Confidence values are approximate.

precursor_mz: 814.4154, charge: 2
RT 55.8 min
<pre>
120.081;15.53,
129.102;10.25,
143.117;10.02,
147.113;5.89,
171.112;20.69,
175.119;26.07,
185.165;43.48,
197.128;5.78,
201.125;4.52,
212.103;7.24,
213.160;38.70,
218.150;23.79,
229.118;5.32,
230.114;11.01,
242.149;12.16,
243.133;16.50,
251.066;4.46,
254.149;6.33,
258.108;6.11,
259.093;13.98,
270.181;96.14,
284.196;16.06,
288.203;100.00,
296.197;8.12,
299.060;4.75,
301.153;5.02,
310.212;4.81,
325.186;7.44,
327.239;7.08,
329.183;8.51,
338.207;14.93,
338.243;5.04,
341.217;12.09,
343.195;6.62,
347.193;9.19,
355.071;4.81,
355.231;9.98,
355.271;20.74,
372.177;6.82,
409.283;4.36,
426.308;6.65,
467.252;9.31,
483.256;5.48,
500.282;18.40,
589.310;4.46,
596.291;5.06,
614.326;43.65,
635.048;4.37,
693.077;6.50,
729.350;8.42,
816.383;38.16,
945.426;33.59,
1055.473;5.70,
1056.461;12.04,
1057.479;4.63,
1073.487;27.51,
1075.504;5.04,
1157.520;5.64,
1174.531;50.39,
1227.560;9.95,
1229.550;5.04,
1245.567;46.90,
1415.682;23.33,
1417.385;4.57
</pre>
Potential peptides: {"VLGLATQESDNPDLR": "99%"}
Monoisotopic mass: 1626.8213 Da | Intensity explained: 72% | Species: Salpingoeca rosetta | Residues the ladder does not order: V1-L2, P12-D13
Annotation: {"288.203": "y2", "270.181": "b3", "1174.531": "y10", "1245.567": "y11", "614.326": "y5", "185.165": "a2", "213.160": "b2", "816.383": "y7", "945.426": "y8", "1073.487": "y9", "175.119": "y1", "1415.682": "y13", "171.112": "int LG", "500.282": "y4", "284.196": "int LGL", "242.149": "int GLA", "1056.461": "y9-NH3", "230.114": "int TQ", "143.117": "int LG-CO", "355.231": "int LGLA", "1227.560": "y11-H2O", "729.350": "y6", "212.103": "int NP", "343.195": "int GLAT", "258.108": "int QE", "1055.473": "y9-H2O", "483.256": "y4-NH3", "229.118": "int DL", "301.153": "int ATQ", "201.125": "int DL-CO"}

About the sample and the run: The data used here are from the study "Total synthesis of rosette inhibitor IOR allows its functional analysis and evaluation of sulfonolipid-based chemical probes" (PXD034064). enzyme=trypsin.